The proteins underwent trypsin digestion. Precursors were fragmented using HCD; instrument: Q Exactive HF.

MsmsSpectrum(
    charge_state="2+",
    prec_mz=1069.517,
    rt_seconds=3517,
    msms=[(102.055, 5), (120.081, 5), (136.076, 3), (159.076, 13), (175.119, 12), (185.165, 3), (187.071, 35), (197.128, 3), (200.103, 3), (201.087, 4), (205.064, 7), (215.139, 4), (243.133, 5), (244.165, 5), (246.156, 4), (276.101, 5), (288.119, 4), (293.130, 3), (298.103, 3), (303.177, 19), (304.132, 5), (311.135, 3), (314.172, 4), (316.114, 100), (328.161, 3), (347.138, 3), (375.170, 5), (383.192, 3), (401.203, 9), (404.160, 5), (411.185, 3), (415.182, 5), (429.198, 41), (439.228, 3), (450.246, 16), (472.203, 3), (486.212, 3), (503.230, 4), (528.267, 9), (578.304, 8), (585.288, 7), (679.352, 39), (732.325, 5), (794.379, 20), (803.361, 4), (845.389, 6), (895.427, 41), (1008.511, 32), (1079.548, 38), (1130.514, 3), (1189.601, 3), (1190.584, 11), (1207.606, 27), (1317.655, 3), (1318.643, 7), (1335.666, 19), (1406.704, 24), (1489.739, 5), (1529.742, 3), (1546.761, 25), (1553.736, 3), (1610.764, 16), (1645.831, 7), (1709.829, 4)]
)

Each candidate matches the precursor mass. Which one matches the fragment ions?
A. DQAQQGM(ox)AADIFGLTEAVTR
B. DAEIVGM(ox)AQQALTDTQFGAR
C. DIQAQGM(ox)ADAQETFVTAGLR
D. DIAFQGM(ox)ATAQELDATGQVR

Chosen: B (DAEIVGM(ox)AQQALTDTQFGAR). b and y ion matches: 1 for A, 24 for B, 1 for C and 1 for D.

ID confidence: near certain
Interpreted peaks:
- E immonium, 102.055
- F immonium, 120.081
- a2, 159.076
- y1, 175.119
- b2, 187.071
- internal LT-H2O, 197.128
- internal AQ, 200.103
- internal AE, 201.087
- internal GM(ox), 205.064
- internal LT, 215.139
- internal EI, 243.133
- y2, 246.156
- internal GM(ox)A, 276.101
- a3, 288.119
- b3-H2O, 298.103
- y3, 303.177
- internal VGM(ox), 304.132
- internal AEI, 314.172
- b3, 316.114
- internal AQQ, 328.161
- internal M(ox)AQ, 347.138
- internal VGM(ox)A, 375.170
- a4, 401.203
- internal GM(ox)AQ, 404.160
- b4-H2O, 411.185
- b4, 429.198
- y4, 450.246
- b5, 528.267
- y5, 578.304
- b6, 585.288
- y6, 679.352
- b7, 732.325
- y7, 794.379
- b8, 803.361
- y8, 895.427
- y9, 1008.511
- y10, 1079.548
- b11, 1130.514
- y11-H2O, 1189.601
- y11-NH3, 1190.584
- y11, 1207.606
- y12-H2O, 1317.655
- y12-NH3, 1318.643
- y12, 1335.666
- y13, 1406.704
- y14-CH4SO, 1489.739
- y15-CH4SO, 1546.761
- y14, 1553.736
- y15, 1610.764
- y16-CH4SO, 1645.831
- y16, 1709.829